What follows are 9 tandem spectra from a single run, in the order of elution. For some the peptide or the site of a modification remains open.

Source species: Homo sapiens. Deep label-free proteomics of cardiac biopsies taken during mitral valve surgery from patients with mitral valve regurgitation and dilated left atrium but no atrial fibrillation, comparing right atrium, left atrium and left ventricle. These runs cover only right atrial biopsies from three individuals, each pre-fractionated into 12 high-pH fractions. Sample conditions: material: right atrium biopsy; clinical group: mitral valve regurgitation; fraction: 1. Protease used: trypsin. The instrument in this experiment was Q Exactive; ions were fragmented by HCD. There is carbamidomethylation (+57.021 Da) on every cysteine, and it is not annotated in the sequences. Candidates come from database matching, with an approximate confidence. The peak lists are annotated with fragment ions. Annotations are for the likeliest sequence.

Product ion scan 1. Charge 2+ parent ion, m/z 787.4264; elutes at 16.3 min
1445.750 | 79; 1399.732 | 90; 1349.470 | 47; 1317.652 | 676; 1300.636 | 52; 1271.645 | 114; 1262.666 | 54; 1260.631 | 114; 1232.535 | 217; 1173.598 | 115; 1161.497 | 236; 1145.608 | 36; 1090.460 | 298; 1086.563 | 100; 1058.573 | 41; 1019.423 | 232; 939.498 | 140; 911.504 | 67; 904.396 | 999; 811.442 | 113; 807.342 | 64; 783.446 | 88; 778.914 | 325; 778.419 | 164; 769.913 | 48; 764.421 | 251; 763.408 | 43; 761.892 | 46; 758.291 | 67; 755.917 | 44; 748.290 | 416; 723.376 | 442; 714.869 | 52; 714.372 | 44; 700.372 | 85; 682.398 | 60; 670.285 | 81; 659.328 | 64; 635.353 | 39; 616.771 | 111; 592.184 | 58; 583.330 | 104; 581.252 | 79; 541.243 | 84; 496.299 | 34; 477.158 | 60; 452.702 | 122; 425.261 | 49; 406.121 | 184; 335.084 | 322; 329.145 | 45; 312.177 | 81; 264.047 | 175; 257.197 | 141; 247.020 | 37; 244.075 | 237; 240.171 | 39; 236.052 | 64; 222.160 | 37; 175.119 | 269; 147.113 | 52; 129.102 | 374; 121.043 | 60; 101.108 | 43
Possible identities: not identified

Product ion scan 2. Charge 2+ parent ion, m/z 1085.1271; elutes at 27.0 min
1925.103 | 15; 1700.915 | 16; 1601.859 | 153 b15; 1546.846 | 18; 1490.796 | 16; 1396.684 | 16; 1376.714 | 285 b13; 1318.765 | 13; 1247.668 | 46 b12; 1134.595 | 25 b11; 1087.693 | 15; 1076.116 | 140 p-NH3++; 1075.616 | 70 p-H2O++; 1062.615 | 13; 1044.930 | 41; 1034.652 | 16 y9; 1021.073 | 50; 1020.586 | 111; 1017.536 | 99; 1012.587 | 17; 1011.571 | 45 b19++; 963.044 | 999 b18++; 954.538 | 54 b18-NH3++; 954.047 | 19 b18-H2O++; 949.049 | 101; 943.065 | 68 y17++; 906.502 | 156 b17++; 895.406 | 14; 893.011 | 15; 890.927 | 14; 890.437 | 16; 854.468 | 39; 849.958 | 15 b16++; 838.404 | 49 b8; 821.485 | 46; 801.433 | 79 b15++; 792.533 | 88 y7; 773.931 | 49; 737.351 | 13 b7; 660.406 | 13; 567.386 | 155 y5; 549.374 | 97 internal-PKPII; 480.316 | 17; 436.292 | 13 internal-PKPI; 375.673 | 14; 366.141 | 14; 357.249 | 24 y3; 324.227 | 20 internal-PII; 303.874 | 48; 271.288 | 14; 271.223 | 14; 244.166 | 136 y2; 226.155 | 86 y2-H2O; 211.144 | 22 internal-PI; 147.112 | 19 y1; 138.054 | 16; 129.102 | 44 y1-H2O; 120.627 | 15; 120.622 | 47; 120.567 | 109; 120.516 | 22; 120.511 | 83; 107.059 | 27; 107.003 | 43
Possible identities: {"GPEPARETPAKLEPKPIIPK as its M+1 isotope": "99%"}
Residues whose order the peaks leave open: G1-E3, P4-E7, P9-K11, P14-K15

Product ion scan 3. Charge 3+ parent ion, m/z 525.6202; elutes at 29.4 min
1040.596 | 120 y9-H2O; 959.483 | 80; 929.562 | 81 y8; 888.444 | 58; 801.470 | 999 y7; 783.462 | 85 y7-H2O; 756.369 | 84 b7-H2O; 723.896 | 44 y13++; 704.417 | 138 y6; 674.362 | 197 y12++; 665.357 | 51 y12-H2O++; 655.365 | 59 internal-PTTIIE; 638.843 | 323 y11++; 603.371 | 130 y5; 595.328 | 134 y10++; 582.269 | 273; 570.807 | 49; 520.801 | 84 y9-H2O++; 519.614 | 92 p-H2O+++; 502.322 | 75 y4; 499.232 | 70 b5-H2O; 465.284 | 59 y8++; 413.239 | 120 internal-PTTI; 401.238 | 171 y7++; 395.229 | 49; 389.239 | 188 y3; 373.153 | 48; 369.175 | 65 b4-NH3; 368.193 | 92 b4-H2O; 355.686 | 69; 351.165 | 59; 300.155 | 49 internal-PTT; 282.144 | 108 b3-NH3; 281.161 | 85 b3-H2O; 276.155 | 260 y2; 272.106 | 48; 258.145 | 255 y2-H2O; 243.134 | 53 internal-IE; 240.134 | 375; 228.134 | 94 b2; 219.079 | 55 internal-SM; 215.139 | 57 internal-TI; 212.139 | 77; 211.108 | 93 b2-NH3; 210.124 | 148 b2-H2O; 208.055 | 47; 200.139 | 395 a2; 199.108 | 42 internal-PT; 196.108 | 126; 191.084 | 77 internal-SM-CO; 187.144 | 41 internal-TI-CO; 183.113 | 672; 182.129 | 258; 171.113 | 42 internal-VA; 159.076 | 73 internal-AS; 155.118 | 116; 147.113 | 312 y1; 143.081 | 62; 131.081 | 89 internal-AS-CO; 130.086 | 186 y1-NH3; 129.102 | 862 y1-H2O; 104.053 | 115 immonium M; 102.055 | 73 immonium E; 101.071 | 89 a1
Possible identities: {"QVASMT[Formyl]KPTTIIEK": "90%"}
Residues whose order the peaks leave open: M5-T6

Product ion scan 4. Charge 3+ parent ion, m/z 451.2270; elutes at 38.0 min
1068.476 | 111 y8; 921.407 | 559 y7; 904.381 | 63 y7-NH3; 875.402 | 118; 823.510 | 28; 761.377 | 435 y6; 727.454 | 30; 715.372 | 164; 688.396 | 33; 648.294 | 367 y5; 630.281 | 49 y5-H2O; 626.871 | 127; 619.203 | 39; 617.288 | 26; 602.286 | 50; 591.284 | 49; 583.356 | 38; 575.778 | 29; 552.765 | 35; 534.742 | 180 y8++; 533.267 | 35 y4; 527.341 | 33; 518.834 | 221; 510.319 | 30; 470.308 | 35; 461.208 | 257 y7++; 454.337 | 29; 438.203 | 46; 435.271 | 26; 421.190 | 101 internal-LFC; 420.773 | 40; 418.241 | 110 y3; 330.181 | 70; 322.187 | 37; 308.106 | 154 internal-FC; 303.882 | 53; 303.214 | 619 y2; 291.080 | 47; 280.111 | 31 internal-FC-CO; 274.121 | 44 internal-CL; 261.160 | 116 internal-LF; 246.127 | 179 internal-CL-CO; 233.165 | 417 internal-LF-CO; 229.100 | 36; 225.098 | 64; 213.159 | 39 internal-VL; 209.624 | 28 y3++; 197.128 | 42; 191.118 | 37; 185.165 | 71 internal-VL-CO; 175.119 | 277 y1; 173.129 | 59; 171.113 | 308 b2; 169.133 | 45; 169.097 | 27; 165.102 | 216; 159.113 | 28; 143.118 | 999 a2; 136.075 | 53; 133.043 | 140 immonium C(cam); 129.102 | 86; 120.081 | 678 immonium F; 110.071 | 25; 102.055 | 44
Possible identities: {"AVLFCLS[Formyl]DDKR": "90%"}
Residues whose order the peaks leave open: A1-V2

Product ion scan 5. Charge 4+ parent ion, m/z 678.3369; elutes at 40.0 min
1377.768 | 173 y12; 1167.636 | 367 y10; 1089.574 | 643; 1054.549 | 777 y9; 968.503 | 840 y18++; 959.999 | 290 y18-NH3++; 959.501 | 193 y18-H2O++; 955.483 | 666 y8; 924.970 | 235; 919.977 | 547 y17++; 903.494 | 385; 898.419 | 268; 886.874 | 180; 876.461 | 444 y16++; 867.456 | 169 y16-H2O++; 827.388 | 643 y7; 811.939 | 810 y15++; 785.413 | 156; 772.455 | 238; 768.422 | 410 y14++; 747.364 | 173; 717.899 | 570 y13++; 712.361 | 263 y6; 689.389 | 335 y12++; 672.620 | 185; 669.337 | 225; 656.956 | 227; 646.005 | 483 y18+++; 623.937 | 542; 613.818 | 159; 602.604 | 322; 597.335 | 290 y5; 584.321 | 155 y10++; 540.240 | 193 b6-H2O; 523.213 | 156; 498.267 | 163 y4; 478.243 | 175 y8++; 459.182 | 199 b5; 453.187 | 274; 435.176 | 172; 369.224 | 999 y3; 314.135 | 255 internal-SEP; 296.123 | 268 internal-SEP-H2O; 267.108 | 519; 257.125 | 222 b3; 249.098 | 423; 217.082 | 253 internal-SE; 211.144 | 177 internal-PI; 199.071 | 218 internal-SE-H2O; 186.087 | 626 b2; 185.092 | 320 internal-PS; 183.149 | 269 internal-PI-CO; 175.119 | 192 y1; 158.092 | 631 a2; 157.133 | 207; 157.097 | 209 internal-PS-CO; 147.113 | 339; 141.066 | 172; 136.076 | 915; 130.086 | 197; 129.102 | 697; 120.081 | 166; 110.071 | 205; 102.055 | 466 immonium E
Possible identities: {"NAADSVSEPSESTGPIIVKDDVEPPR as its M+1 isotope": "99%"}
Residues whose order the peaks leave open: N1-A2, D4-S5, V6-E8, P15-I16

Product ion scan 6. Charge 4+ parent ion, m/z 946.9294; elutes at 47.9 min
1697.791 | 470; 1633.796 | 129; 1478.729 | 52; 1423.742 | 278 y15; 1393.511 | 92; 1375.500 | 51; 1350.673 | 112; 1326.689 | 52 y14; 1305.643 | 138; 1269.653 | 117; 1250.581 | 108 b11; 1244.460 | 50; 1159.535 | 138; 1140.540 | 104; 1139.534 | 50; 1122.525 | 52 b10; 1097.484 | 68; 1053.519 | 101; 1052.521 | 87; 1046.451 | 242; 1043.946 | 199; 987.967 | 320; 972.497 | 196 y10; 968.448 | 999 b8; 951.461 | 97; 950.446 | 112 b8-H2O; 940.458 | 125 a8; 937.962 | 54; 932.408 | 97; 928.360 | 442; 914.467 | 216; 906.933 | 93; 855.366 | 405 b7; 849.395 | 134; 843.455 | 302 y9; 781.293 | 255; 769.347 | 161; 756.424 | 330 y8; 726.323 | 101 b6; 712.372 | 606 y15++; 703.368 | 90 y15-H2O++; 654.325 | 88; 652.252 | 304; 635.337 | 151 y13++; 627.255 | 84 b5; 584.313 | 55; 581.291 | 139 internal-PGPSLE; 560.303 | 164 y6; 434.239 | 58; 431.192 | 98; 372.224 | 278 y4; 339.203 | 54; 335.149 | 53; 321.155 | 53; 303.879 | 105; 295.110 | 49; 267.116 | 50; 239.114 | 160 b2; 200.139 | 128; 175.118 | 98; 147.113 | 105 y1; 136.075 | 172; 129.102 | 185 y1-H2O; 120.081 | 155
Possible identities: {"THLCDVEIPGQGPM[Oxidation]CESNSTMPGPSLESPVSTPAGK as its M+1 isotope": "50%", "THLCDVEIPGQGPMCESNSTM[Oxidation]PGPSLESPVSTPAGK as its M+1 isotope": "35%"}

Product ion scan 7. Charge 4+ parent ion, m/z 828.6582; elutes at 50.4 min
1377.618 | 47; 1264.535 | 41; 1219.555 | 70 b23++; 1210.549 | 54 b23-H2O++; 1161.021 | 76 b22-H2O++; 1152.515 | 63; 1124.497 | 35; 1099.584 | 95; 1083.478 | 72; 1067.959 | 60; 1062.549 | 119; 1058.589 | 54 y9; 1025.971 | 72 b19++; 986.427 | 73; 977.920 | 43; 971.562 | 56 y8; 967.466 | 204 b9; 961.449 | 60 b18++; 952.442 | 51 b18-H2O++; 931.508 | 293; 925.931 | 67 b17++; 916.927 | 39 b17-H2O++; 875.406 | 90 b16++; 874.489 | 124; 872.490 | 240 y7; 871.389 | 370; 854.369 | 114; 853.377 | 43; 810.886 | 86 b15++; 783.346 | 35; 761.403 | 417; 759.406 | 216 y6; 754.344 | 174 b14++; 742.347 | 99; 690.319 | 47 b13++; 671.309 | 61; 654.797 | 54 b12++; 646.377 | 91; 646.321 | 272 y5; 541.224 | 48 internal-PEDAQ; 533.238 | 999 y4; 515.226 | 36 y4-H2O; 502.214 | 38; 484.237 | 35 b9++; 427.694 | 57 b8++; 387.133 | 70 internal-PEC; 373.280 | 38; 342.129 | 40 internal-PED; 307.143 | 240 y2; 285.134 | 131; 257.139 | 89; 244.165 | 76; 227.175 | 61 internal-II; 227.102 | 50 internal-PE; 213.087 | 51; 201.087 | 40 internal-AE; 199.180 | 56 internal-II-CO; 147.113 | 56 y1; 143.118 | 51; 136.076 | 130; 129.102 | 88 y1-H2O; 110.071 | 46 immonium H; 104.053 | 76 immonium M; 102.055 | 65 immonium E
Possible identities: {"AMKDGVHDIPEDAQLETAENSSVIIIPECK as its M+2 isotope": "98%"}
Residues whose order the peaks leave open: A1-D8, P10-D12, N20-S21, P27-E28

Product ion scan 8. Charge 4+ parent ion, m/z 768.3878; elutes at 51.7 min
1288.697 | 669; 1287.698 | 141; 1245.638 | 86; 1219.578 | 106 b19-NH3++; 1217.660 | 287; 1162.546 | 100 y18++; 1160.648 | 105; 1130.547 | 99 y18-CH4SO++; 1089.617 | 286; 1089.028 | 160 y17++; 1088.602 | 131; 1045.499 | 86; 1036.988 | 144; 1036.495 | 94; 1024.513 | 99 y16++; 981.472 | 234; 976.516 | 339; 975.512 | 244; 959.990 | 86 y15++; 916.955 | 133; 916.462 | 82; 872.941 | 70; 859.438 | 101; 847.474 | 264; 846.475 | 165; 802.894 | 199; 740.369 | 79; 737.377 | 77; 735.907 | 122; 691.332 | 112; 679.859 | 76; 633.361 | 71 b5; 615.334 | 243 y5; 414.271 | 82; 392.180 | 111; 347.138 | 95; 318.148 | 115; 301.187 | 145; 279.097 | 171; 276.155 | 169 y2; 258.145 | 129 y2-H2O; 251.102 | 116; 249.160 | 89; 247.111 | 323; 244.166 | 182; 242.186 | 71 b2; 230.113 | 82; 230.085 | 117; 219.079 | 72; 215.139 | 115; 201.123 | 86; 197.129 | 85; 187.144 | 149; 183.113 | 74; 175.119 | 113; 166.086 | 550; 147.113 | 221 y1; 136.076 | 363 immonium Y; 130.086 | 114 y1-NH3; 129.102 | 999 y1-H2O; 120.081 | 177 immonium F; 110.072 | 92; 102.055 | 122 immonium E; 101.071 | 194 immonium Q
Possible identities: {"IKDYLLM[Oxidation]EEEFIRNQEQMKPLEEK as its M+1 isotope": "90%"}
Residues whose order the peaks leave open: I1-K2, D3-L5, E10-K19, P20-E22

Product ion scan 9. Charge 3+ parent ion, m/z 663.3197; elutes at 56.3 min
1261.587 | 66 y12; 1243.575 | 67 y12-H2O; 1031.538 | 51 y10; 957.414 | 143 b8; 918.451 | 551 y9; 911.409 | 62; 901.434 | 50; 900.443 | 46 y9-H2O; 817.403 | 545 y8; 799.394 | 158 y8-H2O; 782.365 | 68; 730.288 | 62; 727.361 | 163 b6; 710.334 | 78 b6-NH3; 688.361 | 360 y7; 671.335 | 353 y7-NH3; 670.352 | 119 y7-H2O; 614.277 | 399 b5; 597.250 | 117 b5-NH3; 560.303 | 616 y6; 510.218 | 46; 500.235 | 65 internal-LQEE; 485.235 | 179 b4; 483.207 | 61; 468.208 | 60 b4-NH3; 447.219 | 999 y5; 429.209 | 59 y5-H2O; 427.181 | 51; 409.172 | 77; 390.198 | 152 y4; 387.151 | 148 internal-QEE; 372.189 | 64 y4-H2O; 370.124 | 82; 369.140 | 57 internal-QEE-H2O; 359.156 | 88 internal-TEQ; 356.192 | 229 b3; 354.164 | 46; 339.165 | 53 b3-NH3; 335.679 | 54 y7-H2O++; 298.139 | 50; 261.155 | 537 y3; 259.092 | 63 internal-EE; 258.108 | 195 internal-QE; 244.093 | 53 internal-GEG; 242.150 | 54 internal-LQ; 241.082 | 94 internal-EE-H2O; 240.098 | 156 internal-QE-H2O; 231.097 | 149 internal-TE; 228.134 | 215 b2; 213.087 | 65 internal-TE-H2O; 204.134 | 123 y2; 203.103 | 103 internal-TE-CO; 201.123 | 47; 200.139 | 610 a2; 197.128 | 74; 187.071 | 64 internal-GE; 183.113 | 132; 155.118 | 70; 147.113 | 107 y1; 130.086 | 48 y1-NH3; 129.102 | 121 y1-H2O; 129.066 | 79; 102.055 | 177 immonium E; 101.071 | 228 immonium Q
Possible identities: {"NLQEEIS[Formyl]DLTEQLGEGGK": "90%"}
Residues whose order the peaks leave open: N1-L2, S7-D8